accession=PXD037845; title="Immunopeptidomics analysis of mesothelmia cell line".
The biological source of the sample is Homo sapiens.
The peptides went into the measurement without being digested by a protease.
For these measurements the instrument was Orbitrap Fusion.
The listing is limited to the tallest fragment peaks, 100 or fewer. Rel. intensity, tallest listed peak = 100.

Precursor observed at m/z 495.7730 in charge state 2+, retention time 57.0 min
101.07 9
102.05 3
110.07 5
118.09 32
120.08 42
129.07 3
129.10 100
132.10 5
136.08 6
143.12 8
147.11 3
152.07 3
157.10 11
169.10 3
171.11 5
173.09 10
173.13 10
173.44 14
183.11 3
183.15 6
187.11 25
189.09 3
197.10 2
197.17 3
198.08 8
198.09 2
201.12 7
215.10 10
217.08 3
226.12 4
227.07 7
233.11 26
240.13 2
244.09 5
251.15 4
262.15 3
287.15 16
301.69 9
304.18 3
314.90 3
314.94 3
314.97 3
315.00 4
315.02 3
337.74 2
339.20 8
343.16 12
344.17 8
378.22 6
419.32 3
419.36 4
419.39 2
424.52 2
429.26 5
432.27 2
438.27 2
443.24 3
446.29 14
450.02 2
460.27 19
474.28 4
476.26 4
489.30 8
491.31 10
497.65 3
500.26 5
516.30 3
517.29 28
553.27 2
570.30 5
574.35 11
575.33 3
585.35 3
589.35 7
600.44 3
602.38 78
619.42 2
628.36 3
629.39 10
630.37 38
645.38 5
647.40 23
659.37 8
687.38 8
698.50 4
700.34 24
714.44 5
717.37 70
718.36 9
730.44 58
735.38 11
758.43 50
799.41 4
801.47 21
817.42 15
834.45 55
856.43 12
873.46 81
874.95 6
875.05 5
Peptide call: GVFRGIQDV (confident)
Modifications: none; Calculated monoisotopic mass: 989.5294 Da; Explained intensity: 59%; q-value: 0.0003; Source protein: Wilms tumor protein (WT1, P19544); Residues: 292-300; Measured neutral mass: 989.531 Da; Residues the ladder does not order: G1-V2
Fragment assignments:
y1	118.09
y2	233.11
y6	687.38
y7	834.45
b2	157.10
b4	460.27
b5	517.29
b6	630.37
b7	758.43
b8	873.46
y2-18	215.10
y3-18	343.16
y7-17	817.42
b4-17	443.24
b5-17	500.26
b8-17	856.43
a2	129.10
a4	432.27
a5	489.30
a6	602.38
a7	730.44
internal-GI-28	143.12
internal-GI	171.11
internal-QD	244.09
internal-FR	304.18
internal-FRGI	474.28
Q immonium	101.07
F immonium	120.08